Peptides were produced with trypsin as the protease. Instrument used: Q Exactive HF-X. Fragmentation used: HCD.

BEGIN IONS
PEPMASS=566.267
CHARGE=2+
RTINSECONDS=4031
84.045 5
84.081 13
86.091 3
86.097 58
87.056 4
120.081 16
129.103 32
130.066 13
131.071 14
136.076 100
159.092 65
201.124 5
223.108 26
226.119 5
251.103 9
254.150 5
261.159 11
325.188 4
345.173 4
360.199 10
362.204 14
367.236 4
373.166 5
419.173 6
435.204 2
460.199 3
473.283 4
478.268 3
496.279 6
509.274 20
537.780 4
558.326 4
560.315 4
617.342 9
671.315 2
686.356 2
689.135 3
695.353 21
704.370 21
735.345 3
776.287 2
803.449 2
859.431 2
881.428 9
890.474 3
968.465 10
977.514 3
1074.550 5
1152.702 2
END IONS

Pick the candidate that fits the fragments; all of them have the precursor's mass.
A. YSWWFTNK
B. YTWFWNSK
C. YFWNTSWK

Candidate A. Tally of matched b and y ions: 7 for A, 1 for B and 1 for C.

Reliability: firm, 99%
Ion assignments: 84.081: immonium K-NH3, 87.056: immonium N, 120.081: immonium F, 129.103: y1-H2O, 136.076: immonium Y, 159.092: immonium W, 223.108: a2, 251.103: b2, 261.159: y2, 345.173: y3-NH3, 362.204: y3, 373.166: int(WW), 419.173: b3-H2O, 435.204: int(WFT), 460.199: int(SWW), 509.274: y4, 695.353: y5, 881.428: y6, 968.465: y7